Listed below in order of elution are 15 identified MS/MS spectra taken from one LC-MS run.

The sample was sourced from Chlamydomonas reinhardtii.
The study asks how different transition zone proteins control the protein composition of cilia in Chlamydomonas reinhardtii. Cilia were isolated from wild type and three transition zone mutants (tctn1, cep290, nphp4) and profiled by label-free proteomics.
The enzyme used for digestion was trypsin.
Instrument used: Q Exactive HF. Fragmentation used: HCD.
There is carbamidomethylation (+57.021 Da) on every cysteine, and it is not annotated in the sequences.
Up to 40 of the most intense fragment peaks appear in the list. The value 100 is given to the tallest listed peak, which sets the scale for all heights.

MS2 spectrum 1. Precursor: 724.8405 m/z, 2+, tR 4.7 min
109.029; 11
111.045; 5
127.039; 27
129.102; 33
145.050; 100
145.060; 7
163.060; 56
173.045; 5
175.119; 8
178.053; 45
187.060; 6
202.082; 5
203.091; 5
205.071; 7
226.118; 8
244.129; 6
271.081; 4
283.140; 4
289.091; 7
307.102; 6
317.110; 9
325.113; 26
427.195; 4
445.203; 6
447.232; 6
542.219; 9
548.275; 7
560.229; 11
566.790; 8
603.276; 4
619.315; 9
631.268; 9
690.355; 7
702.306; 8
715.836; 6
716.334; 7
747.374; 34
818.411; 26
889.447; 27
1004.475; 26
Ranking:
#1 SGGDKDAAGAATGGSAR (99%)
Annotation: [(175.119, "y1"), (447.232, "y5"), (548.275, "y6"), (619.315, "y7"), (690.355, "y8"), (747.374, "y9"), (818.411, "y10"), (889.447, "y11"), (1004.475, "y12"), (566.790, "y13^2"), (145.060, "b2"), (202.082, "b3"), (317.110, "b4"), (445.203, "b5"), (560.229, "b6"), (631.268, "b7"), (702.306, "b8"), (427.195, "b5-H2O"), (542.219, "b6-H2O"), (603.276, "a7"), (715.836, "precursor-H2O^2"), (716.334, "precursor-NH3^2"), (226.118, "AAT-H2O internal"), (244.129, "AAT internal")]

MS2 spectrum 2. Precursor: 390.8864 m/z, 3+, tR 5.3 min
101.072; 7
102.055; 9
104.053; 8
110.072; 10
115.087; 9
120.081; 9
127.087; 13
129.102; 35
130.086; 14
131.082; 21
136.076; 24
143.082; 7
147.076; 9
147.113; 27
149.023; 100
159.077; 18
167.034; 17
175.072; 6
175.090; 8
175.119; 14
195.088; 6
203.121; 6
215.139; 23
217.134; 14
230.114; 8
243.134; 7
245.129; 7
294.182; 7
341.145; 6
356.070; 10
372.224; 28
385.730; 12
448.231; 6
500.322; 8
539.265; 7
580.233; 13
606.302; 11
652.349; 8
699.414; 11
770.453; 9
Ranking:
#1 LESAAAQKPGAK (99%)
Annotation: [(147.113, "y1"), (372.224, "y4"), (500.322, "y5"), (699.414, "y7"), (770.453, "y8"), (385.730, "y8^2"), (243.134, "b2"), (129.102, "y1-H2O"), (130.086, "y1-NH3"), (215.139, "a2"), (230.114, "SAA internal"), (101.072, "immonium Q"), (102.055, "immonium E")]

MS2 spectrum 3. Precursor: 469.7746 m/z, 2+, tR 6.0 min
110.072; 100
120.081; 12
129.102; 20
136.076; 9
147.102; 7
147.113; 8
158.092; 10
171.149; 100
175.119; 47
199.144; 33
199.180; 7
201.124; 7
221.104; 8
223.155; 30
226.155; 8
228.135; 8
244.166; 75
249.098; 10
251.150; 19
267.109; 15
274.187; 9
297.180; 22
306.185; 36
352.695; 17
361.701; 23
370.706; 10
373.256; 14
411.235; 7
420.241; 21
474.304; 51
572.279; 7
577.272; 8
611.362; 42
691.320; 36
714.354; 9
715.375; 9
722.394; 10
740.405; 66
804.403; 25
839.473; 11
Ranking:
#1 VVEHTVVR (99%)
Annotation: [(175.119, "y1"), (274.187, "y2"), (373.256, "y3"), (474.304, "y4"), (611.362, "y5"), (306.185, "y5^2"), (740.405, "y6"), (370.706, "y6^2"), (839.473, "y7"), (420.241, "y7^2"), (199.144, "b2"), (158.092, "y1-NH3"), (297.180, "y5-H2O^2"), (722.394, "y6-H2O"), (361.701, "y6-H2O^2"), (411.235, "y7-H2O^2"), (171.149, "a2"), (201.124, "TV internal"), (249.098, "EH-H2O internal"), (267.109, "EH internal"), (110.072, "immonium H")]

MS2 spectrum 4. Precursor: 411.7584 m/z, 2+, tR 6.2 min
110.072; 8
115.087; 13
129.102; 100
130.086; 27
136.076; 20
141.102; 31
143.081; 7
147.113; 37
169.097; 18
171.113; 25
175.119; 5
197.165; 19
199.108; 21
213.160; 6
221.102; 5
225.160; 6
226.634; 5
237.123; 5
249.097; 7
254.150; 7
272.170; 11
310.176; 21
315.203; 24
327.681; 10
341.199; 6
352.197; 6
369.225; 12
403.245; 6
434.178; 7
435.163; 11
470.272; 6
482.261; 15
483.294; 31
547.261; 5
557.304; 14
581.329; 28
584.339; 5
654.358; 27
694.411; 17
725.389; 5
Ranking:
#1 KIVATYK (99%)
Annotation: [(147.113, "y1"), (310.176, "y2"), (482.261, "y4"), (581.329, "y5"), (694.411, "y6"), (129.102, "y1-H2O"), (130.086, "y1-NH3"), (225.160, "b2-NH3"), (403.245, "precursor-NH3^2"), (136.076, "immonium Y")]

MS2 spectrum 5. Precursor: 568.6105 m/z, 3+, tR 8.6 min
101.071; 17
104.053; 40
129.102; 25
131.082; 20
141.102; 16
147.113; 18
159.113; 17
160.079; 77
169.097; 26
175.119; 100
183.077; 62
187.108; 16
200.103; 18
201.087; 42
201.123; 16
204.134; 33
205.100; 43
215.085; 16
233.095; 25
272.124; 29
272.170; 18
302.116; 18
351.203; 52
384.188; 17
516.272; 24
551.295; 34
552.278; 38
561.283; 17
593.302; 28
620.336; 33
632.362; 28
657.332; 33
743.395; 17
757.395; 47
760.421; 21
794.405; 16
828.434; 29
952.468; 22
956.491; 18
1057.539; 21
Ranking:
#1 MTSAGAGATQAHSASVTR (99%)
Annotation: [(175.119, "y1"), (620.336, "y6"), (757.395, "y7"), (828.434, "y8"), (956.491, "y9"), (1057.539, "y10"), (593.302, "y12^2"), (657.332, "y14^2"), (233.095, "b2"), (516.272, "y5-NH3"), (215.085, "b2-H2O"), (302.116, "b3-H2O"), (205.100, "a2"), (159.113, "SV-CO internal"), (169.097, "SV-H2O internal"), (187.108, "SV internal"), (200.103, "QA internal"), (201.123, "VT internal"), (101.071, "immonium Q"), (104.053, "immonium M")]

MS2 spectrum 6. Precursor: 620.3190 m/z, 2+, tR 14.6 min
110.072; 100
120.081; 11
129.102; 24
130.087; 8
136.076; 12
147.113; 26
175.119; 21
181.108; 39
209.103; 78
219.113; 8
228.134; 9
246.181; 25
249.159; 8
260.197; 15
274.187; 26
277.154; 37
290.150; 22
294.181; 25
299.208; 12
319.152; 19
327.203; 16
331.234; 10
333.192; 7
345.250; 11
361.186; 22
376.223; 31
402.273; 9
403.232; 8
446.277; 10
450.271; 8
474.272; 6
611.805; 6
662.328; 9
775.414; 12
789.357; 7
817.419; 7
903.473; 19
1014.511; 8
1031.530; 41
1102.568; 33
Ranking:
#1 HAQQLQMEVR (99%)
Annotation: [(175.119, "y1"), (274.187, "y2"), (403.232, "y3"), (662.328, "y5"), (775.414, "y6"), (903.473, "y7"), (1031.530, "y8"), (1102.568, "y9"), (209.103, "b2"), (1014.511, "y8-NH3"), (319.152, "b3-H2O"), (181.108, "a2"), (611.805, "precursor-NH3^2"), (110.072, "immonium H")]

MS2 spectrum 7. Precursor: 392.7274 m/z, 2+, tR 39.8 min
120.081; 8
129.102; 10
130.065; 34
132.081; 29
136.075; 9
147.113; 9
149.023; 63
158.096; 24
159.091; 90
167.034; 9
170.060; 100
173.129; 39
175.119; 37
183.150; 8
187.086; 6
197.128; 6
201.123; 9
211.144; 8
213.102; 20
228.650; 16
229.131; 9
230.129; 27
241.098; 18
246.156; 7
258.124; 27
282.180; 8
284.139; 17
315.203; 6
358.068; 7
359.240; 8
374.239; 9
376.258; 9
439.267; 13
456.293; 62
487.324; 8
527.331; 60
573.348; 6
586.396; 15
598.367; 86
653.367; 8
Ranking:
#1 WAAPLAR (99%)
Annotation: [(175.119, "y1"), (246.156, "y2"), (359.240, "y3"), (456.293, "y4"), (228.650, "y4^2"), (527.331, "y5"), (598.367, "y6"), (258.124, "b2"), (229.131, "y2-NH3"), (439.267, "y4-NH3"), (230.129, "a2"), (183.150, "PL-CO internal"), (211.144, "PL internal"), (282.180, "APL internal"), (159.091, "immonium W")]

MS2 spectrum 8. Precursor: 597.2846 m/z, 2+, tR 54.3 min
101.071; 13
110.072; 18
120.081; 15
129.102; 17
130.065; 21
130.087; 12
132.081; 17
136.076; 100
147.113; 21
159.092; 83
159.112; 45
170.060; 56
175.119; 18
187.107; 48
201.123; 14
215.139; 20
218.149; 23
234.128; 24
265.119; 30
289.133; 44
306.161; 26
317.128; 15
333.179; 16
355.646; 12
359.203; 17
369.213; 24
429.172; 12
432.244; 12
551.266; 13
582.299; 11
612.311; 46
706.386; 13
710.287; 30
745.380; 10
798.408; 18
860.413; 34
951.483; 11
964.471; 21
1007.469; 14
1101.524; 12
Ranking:
#1 WFDANQVDAK (99%)
Annotation: [(147.113, "y1"), (218.149, "y2"), (333.179, "y3"), (432.244, "y4"), (745.380, "y7"), (860.413, "y8"), (1007.469, "y9"), (129.102, "y1-H2O"), (130.087, "y1-NH3"), (201.123, "y2-NH3"), (306.161, "a2"), (429.172, "DANQ internal"), (101.071, "immonium Q"), (120.081, "immonium F"), (159.092, "immonium W")]

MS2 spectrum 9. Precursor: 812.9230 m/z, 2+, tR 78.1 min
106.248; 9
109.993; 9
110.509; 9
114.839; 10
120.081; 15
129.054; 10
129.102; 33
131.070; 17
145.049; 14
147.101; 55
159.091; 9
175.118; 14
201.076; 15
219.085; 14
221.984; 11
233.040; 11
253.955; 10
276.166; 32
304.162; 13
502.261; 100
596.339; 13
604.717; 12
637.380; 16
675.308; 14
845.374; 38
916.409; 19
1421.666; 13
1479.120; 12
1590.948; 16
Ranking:
#1 KAGPELLAPMDPETR (90%)
Annotation: [(175.118, "y1"), (276.166, "y2"), (502.261, "y4"), (845.374, "y7"), (916.409, "y8"), (596.339, "b6")]

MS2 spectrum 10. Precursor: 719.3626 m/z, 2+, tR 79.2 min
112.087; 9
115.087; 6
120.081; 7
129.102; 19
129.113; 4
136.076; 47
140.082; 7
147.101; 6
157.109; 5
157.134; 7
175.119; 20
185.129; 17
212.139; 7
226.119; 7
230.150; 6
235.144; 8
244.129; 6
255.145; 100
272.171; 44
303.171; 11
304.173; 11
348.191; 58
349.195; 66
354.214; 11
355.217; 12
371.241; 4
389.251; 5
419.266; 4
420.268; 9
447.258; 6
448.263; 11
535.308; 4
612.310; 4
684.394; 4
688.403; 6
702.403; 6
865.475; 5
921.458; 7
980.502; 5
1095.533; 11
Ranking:
#1 VDKDDFTLDTLR (90%)
Annotation: [(175.119, "y1"), (389.251, "y3"), (865.475, "y7"), (980.502, "y8"), (1095.533, "y9"), (612.310, "y10^2"), (157.109, "y1-H2O"), (371.241, "y3-H2O"), (112.087, "immonium R-NH3"), (120.081, "immonium F"), (129.113, "immonium R")]

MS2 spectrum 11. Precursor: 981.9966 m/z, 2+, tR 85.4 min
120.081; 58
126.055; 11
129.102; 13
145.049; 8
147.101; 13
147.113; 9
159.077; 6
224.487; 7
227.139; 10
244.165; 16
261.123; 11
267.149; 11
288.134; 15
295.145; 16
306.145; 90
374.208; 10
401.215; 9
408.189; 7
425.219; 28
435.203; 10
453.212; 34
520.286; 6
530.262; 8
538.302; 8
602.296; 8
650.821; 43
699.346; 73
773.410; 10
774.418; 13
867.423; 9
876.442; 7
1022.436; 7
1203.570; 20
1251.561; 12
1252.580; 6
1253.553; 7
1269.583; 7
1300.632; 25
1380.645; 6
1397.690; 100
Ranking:
#1 SAFFLPPPTEQNEETKK (99%)
Annotation: [(147.113, "y1"), (876.442, "y7"), (1203.570, "y10"), (602.296, "y10^2"), (1300.632, "y11"), (650.821, "y11^2"), (1397.690, "y12"), (699.346, "y12^2"), (159.077, "b2"), (306.145, "b3"), (453.212, "b4"), (129.102, "y1-H2O"), (288.134, "b3-H2O"), (435.203, "b4-H2O"), (425.219, "a4"), (267.149, "FF-CO internal"), (295.145, "FF internal"), (120.081, "immonium F")]

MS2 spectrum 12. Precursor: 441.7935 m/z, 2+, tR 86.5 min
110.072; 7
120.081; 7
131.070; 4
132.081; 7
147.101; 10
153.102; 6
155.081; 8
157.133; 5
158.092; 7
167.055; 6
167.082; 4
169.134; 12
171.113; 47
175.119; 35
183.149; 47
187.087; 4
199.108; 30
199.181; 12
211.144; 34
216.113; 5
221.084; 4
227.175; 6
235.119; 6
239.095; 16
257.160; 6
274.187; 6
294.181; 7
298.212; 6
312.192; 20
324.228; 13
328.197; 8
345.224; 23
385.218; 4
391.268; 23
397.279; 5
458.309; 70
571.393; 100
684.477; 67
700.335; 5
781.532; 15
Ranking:
#1 TPLLLAVR (99%)
Annotation: [(175.119, "y1"), (274.187, "y2"), (345.224, "y3"), (458.309, "y4"), (571.393, "y5"), (684.477, "y6"), (781.532, "y7"), (391.268, "y7^2"), (199.108, "b2"), (312.192, "b3"), (158.092, "y1-NH3"), (257.160, "y2-NH3"), (328.197, "y3-NH3"), (294.181, "b3-H2O"), (171.113, "a2"), (183.149, "PL-CO internal"), (199.181, "LL-CO internal"), (211.144, "PL internal"), (227.175, "LL internal"), (298.212, "LLA internal"), (324.228, "PLL internal"), (397.279, "LLAV internal")]

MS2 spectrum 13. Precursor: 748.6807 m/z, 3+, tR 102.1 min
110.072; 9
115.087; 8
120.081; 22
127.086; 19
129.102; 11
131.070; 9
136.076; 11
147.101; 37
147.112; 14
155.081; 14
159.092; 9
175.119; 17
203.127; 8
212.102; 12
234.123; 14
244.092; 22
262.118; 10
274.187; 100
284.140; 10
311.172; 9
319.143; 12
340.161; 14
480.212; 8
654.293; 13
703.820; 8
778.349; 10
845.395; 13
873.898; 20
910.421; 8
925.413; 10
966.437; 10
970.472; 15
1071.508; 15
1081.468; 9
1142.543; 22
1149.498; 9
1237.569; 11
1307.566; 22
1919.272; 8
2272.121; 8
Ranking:
#1 GTGPGGAGPWVSASHFCSAADVR (90%)
Annotation: [(175.119, "y1"), (274.187, "y2"), (778.349, "y7"), (925.413, "y8"), (1149.498, "y10"), (1307.566, "y12"), (654.293, "y12^2"), (703.820, "y13^2"), (845.395, "y15^2"), (873.898, "y16^2"), (966.437, "y19^2"), (480.212, "b7-H2O"), (127.086, "GP-CO internal"), (155.081, "GP internal"), (212.102, "GPG internal"), (340.161, "PGGAG internal"), (110.072, "immonium H"), (120.081, "immonium F"), (159.092, "immonium W")]

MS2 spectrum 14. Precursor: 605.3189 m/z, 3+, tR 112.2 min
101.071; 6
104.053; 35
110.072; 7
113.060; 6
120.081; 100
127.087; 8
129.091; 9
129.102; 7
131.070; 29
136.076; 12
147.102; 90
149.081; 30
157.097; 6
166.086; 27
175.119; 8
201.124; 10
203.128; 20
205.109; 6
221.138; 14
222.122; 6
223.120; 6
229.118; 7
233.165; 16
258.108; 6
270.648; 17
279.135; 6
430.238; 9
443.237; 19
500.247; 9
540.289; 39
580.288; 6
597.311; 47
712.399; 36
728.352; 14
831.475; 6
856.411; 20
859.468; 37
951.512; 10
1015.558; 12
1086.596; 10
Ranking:
#1 RLDDVLFVGAMGPPGGGR (99%)
Annotation: [(175.119, "y1"), (443.237, "y5"), (222.122, "y5^2"), (540.289, "y6"), (270.648, "y6^2"), (597.311, "y7"), (728.352, "y8"), (856.411, "y10"), (500.247, "b4"), (712.399, "b6"), (859.468, "b7"), (430.238, "b7^2"), (1015.558, "b9"), (1086.596, "b10"), (580.288, "y7-NH3"), (127.087, "b2-NH3^2"), (831.475, "a7"), (129.102, "VG-CO internal"), (157.097, "VG internal"), (201.124, "LD-CO internal"), (229.118, "LD internal"), (104.053, "immonium M"), (120.081, "immonium F")]

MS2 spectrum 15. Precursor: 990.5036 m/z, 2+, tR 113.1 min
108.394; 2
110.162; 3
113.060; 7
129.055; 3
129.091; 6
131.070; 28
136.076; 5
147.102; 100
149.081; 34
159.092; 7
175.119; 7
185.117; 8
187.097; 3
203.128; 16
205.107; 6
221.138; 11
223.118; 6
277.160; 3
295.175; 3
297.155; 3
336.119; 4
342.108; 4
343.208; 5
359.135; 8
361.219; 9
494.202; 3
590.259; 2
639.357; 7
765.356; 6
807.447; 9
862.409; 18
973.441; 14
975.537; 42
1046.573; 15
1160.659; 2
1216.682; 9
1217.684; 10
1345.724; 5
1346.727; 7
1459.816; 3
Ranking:
#1 WGDYLEGLAPAPAPQAPAR (99%)
Annotation: [(175.119, "y1"), (343.208, "y3"), (639.357, "y6"), (807.447, "y8"), (975.537, "y10"), (1046.573, "y11"), (1216.682, "y13"), (1345.724, "y14"), (359.135, "b3"), (297.155, "APQ internal"), (336.119, "GDY internal"), (136.076, "immonium Y"), (159.092, "immonium W"), (1217.684, "y13 M+1"), (1346.727, "y14 M+1")]